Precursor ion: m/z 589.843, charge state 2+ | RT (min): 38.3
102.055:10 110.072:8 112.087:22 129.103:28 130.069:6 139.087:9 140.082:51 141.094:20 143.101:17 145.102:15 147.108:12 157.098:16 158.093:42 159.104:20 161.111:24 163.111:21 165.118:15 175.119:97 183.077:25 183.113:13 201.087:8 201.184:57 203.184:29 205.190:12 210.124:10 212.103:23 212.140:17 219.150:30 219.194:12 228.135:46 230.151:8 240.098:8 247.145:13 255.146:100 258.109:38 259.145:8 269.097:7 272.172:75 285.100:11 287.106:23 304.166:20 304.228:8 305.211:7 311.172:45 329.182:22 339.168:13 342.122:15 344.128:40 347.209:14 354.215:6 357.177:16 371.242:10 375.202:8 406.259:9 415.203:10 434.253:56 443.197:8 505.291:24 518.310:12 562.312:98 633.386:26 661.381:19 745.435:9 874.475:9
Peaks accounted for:
ion	m/z
imm(E)	102.055
imm(R-NH3)	112.087
y1-NH3	158.093
y1	175.119
int. AGV	228.135
y2-NH3	255.146
y2	272.172
int. GVF	304.166
cleaved tag	305.211
y6-NH3^2	329.182
y3-NH3	354.215
y3	371.242
int. AGVF	375.202
a1	406.259
b1	434.253
b2	505.291
y4	518.310
b3	562.312
a4	633.386
b4	661.381
y7	745.435
Suggested sequence: [iTRAQ8plex]-EAGVFVPR (99%)
Formula: C47[13C]7H87N14[15N]O14
Protein: ATP-citrate synthase (Acly, P16638)
Protein positions: 780-787

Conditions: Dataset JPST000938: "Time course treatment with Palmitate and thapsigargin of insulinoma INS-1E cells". Sample: Rattus rattus. Recorded for this sample: material: INS-1E insulinoma cells; strain: INS-1E. The digest was prepared with trypsin. The instrument in this experiment was LTQ Orbitrap Velos; ions were fragmented by HCD.